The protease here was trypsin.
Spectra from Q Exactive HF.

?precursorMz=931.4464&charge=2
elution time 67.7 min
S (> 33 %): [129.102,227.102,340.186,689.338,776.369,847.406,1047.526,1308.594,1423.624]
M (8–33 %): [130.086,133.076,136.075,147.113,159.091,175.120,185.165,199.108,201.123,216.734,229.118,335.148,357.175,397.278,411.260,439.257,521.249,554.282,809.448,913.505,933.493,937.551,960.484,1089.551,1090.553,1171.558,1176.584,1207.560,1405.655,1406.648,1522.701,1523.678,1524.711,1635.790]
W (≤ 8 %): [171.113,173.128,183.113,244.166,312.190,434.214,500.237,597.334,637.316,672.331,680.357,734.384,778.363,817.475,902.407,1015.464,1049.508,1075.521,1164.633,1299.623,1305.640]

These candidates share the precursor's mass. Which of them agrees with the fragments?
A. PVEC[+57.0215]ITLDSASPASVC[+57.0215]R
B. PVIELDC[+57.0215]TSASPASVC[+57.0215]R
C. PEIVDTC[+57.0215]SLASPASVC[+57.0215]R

Chosen: C (PEIVDTC[+57.0215]SLASPASVC[+57.0215]R). Matching the b and y ions to the spectrum gives 8 for A, 10 for B and 20 for C.

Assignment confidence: 0.99
Peak annotations: 175.120 (y1) | 335.148 (y2) | 434.214 (y3) | 521.249 (y4) | 689.338 (y6) | 776.369 (y7) | 847.406 (y8) | 960.484 (y9) | 1047.526 (y10) | 1207.560 (y11) | 1308.594 (y12) | 1423.624 (y13) | 1522.701 (y14) | 1635.790 (y15) | 227.102 (b2) | 340.186 (b3) | 439.257 (b4) | 554.282 (b5) | 902.407 (b8) | 1015.464 (b9) | 637.316 (b6-H2O) | 199.108 (a2) | 312.190 (a3) | 411.260 (a4) | 173.128 (int(SL-CO)) | 183.113 (int(SL-H2O)) | 201.123 (int(SL))